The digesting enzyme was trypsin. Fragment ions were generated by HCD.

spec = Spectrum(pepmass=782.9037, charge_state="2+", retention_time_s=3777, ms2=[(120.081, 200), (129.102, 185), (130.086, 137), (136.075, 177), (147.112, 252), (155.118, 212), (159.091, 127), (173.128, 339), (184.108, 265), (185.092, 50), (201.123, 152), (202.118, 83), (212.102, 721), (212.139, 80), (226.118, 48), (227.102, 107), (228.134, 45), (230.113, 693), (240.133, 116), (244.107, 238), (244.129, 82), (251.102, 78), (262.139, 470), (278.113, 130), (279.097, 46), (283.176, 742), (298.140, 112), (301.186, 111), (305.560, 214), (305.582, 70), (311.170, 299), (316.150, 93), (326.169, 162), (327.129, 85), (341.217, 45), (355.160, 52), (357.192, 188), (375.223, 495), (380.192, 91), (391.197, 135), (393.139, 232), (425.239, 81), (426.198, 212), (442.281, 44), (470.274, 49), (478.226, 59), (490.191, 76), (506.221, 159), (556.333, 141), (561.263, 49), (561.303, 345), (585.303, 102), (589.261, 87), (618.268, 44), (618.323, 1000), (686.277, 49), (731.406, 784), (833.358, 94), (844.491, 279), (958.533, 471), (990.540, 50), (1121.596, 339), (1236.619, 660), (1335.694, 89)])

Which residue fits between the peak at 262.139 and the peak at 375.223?
The spacing of 113.084 matches leucine or isoleucine (L/I), whose residue mass is 113.084.

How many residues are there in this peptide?
Residue count: 14.

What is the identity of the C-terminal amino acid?
That is lysine (K).

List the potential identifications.
AGTVDYNIIGWLDK [99%]

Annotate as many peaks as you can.
y1 +K	147.112
y2 +D	262.139
y3 +L	375.223
y4 +W	561.303
y5 +G	618.323
y6 +I	731.406
y7 +I	844.491
y8 +N	958.533
y9 +Y	1121.596
y10 +D	1236.619
y11 +V	1335.694
b3 +AGT	230.113
y1-H2O	129.102
y1-NH3	130.086
y2-H2O	244.129
b3-H2O	212.102
b4-H2O	311.170
b5-H2O	426.198
b6-H2O	589.261
a3	202.118
internal-TV-CO	173.128
internal-TV	201.123
internal-NI	228.134
internal-GW	244.107
internal-DY-CO	251.102
internal-YN	278.113
internal-DY	279.097
internal-TVD-H2O	298.140
internal-TVD	316.150
internal-NII	341.217
internal-IGW	357.192
internal-YNI	391.197
internal-DYN	393.139
internal-IIGW	470.274
internal-DYNI	506.221
imm Y	136.075
imm W	159.091

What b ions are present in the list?
b3.

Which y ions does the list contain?
y1, y2, y3, y4, y5, y6, y7, y8, y9, y10 and y11.